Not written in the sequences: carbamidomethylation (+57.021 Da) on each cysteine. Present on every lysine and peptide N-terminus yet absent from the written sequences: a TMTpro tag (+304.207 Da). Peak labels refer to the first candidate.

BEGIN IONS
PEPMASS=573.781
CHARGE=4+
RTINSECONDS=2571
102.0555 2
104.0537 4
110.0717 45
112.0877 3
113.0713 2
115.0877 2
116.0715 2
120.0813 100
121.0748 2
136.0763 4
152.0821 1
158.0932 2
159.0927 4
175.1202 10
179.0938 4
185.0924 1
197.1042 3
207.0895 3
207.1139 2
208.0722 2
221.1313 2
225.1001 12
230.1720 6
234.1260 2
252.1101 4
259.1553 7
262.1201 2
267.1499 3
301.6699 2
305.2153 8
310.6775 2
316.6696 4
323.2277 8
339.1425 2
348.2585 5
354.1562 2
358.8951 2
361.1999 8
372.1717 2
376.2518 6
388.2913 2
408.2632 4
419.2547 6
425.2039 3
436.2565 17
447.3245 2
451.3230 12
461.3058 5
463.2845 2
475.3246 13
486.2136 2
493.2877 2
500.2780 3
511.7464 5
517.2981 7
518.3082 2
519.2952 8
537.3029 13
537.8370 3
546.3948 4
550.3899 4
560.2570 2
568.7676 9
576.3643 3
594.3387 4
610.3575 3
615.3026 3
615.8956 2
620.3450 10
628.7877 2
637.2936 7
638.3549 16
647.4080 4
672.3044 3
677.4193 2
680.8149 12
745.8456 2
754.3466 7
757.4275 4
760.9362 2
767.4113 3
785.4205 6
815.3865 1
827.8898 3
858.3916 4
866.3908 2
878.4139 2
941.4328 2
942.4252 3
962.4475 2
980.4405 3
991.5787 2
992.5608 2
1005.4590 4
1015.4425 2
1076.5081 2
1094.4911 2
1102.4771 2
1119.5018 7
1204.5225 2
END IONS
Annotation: 175.1202 = y1 +R | 361.1999 = y2 +W | 517.2981 = y3 +R | 259.1553 = y3++ | 316.6696 = y4++ +D | 511.7464 = y7++ +FNE | 568.7676 = y8++ +N | 637.2936 = y9++ +H | 425.2039 = y9+++ | 680.8149 = y10++ +S | 754.3466 = y11++ +F | 827.8898 = y12++ +F | 878.4139 = y13++ +T | 436.2565 = b1 +M | 537.3029 = b2 +T | 638.3549 = b3 +T | 785.4205 = b4 +F | 158.0932 = y1-NH3 | 500.2780 = y3-NH3 | 615.3026 = y4-NH3 | 858.3916 = y6-NH3 | 1005.4590 = y7-NH3 | 1119.5018 = y8-NH3 | 560.2570 = y8-NH3++ | 628.7877 = y9-NH3++ | 672.3044 = y10-NH3++ | 745.8456 = y11-NH3++ | 519.2952 = b2-H2O | 620.3450 = b3-H2O | 767.4113 = b4-H2O | 408.2632 = a1 | 610.3575 = a3 | 757.4275 = a4 | 197.1042 = int SH-CO | 207.0895 = int SH-H2O | 225.1001 = int SH | 234.1260 = int NF-CO | 252.1101 = int HN | 262.1201 = int NF | 339.1425 = int SHN | 354.1562 = int FSH-H2O | 372.1717 = int FSH | 486.2136 = int FSHN | 102.0555 = E immonium | 104.0537 = M immonium | 110.0717 = H immonium | 112.0877 = R-NH3 immonium | 120.0813 = F immonium | 159.0927 = W immonium | 305.2153 = cleaved tag
Peptide: MTTFFSHNFNEDRWR
Match probability: 99%
Not ruled out: none
Mods: only the fixed ones
Share of listed intensity explained: 72%
Cleavages seen: 12 of 14
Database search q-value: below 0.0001
Source protein: DmX-like protein 2 (Dmxl2, Q8BPN8)
Protein positions: 1690-1704
Measured neutral mass: 2291.095 Da

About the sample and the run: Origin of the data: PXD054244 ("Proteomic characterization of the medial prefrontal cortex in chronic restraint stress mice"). Source organism: Mus musculus. Conditions of this sample: material: medial prefrontal cortex. Protease for the digest: trypsin. Instrument for these spectra: Orbitrap Fusion Lumos.